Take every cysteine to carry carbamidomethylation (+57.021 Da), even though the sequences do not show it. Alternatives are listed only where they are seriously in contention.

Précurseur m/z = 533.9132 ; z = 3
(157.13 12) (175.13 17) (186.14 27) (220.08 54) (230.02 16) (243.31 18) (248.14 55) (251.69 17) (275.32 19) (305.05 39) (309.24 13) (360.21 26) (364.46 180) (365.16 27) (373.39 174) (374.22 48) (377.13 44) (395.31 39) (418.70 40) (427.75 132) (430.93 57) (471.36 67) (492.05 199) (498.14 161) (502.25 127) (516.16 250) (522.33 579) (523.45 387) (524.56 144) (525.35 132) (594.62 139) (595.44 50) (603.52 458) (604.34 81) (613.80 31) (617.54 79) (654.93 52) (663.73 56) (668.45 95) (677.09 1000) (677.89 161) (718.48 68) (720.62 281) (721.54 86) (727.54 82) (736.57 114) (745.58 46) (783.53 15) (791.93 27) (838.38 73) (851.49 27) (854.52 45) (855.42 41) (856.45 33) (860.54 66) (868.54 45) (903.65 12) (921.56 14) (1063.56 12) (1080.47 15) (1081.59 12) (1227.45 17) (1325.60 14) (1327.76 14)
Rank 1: CSFCGKDQDQVKK
Certainty: 99%
Next best: none found
Mods: only the fixed ones; Formula: C65H106N20O23S2; Calculated mass: 1598.7181 Da; Mass error: -0.2 ppm; Share of listed intensity explained: 51%; Bonds covered: 10 of 12; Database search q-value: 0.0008; From protein: ATP-dependent Clp protease ATP-binding subunit ClpX (clpX, A6QHK8); Residues: 13-25; Protein's organism: Staphylococcus aureus; Precursor neutral mass: 1598.718 Da
Ion assignments:
m/z 677.09: y11++
m/z 603.52: y10++
m/z 720.62: y12++
m/z 492.05: b8++
m/z 364.46: y6-H2O++
m/z 373.39: y6++
m/z 594.62: y10-H2O++ or y10-NH3++
m/z 502.25: y4
m/z 727.54: b12++
m/z 617.54: y5
m/z 838.38: b7-NH3
m/z 718.48: b12-H2O++
m/z 860.54: y7
m/z 430.93: y7++
m/z 248.14: b2
m/z 220.08: a2
m/z 745.58: y6
m/z 377.13: b3-H2O
m/z 395.31: b3
m/z 613.80: b10++
m/z 1325.60: b11

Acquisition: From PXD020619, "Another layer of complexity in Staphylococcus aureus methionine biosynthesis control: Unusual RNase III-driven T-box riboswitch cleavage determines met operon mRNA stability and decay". Sample from Staphylococcus aureus subsp. aureus str. Newman. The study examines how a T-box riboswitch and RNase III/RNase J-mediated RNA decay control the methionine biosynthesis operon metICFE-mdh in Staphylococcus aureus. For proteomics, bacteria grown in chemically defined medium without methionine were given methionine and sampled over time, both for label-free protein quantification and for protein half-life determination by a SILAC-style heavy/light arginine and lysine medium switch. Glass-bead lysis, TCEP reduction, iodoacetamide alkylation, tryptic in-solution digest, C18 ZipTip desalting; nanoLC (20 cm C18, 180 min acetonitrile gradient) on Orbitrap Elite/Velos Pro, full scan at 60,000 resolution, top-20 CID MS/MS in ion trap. Sample details: strain: Newman; material: cells; medium: chemically defined medium without methionine; treatment: methionine addition after methionine deprivation; dose: 10 mM methionine. Peptides were produced with trypsin as the protease. Fragment masses are of low resolution, good to about 0.5 m/z.